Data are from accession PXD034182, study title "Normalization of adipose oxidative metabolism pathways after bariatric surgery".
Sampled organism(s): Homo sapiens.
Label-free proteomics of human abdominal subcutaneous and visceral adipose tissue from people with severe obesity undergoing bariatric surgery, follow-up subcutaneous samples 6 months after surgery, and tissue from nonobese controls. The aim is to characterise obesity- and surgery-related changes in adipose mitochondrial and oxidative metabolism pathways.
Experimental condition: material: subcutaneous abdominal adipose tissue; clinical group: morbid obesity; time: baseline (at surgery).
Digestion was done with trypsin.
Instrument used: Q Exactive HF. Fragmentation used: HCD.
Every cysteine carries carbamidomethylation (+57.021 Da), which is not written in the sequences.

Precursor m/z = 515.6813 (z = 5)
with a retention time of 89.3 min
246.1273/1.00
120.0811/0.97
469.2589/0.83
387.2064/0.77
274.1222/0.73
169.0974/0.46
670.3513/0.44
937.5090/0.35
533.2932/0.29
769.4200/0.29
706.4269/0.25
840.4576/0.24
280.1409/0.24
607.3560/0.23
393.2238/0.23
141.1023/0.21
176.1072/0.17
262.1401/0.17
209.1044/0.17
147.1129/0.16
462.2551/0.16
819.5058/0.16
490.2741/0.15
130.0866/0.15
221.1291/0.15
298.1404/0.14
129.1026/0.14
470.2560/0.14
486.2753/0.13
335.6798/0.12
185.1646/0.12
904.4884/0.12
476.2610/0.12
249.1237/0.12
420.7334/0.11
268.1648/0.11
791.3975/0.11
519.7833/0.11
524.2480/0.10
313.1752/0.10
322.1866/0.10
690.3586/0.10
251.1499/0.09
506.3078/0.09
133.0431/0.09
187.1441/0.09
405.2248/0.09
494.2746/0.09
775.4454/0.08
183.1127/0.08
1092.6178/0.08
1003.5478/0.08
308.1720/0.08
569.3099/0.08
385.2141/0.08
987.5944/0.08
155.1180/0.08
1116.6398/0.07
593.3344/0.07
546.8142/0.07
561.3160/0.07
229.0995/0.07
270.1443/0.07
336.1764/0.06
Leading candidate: CLLVTLAAHLPAEFTPAVHASLDK
Reliability: 0.99
Runners-up: none in contention
Formula: C117H188N30O33S; Mass error: +1.0 ppm; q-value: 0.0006; From protein: Hemoglobin subunit alpha (HBA1, P69905); Organism: Homo sapiens; Cleavage: one end was not made by the enzyme
Ion assignments:
m/z 120.08: immonium F
m/z 129.10: y1-H2O
m/z 130.09: y1-NH3
m/z 133.04: a1
m/z 141.10: internal PA-CO
m/z 147.11: y1
m/z 169.10: internal PA
m/z 209.10: internal AH
m/z 221.13: internal FT-CO
m/z 246.13: a2
m/z 249.12: internal FT
m/z 251.15: internal HL
m/z 262.14: y2
m/z 268.16: internal PAV
m/z 270.14: internal TPA
m/z 274.12: b2
m/z 280.14: internal AAH
m/z 298.14: internal PAE
m/z 308.17: internal AVH
m/z 313.18: y9+++
m/z 322.19: internal AHL
m/z 335.68: y6++
m/z 385.21: y7++
m/z 387.21: b3
m/z 393.22: internal LAAH
m/z 405.22: internal PAVH
m/z 420.73: y8++
m/z 462.26: y4
m/z 469.26: y9++
m/z 476.26: internal PAVHA
m/z 486.28: b4
m/z 490.27: b9++
m/z 519.78: y10++
m/z 533.29: y5
m/z 546.81: b10++
m/z 569.31: b5-H2O
m/z 670.35: y6
m/z 769.42: y7
m/z 840.46: y8
m/z 937.51: y9
m/z 1092.62: b10